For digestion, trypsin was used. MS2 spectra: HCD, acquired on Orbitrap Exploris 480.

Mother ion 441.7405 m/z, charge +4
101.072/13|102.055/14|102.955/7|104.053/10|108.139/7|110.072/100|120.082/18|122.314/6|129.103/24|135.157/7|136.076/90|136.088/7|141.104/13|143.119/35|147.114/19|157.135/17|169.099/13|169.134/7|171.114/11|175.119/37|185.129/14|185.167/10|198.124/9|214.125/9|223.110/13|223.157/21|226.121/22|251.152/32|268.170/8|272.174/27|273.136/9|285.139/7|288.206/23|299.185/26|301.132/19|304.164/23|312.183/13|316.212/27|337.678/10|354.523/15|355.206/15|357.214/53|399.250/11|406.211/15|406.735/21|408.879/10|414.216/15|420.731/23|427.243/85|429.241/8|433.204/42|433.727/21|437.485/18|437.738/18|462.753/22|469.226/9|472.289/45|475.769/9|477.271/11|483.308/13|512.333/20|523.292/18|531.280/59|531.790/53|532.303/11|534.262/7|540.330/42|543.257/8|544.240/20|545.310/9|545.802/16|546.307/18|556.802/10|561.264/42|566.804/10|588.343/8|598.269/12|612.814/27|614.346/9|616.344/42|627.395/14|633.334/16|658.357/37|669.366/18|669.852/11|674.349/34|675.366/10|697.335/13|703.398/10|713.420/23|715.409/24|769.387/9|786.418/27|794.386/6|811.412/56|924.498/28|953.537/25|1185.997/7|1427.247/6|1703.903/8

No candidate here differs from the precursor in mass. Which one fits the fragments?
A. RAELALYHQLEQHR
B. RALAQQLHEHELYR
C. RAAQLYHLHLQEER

C. How many b and y ions does each candidate match? 3 for A, 4 for B and 23 for C.

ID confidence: very high
What each peak is:
H immonium 110.072
Y immonium 136.076
b4 427.243
y8++ 531.280
y6 811.412
b5 540.330
y3 433.204
y4 561.264
y1 175.119
y5 674.349
int. HL 251.152
y7 924.498
y9++ 612.814
b13-H2O++ 786.418
b3 299.185
b8 953.537
b7++ 420.731
y2 304.164
y7++ 462.753
int. HL-CO 223.157
a5 512.333
y4-NH3 544.240
int. YH 301.132
p-NH3++++ 437.485
y10++ 669.366
b9++ isotope 546.307
p-NH3++++ isotope 437.738
b9++ 545.802
y6++ 406.211
y8+++ 354.523
int. LYH 414.216
E immonium 102.055
Q immonium 101.072
b8++ 477.271
a4 399.250
b6 703.398
y9+++ 408.879
y5++ 337.678
int. YH-CO 273.136
b4++ 214.125
y4-H2O 543.257
y6-NH3 794.386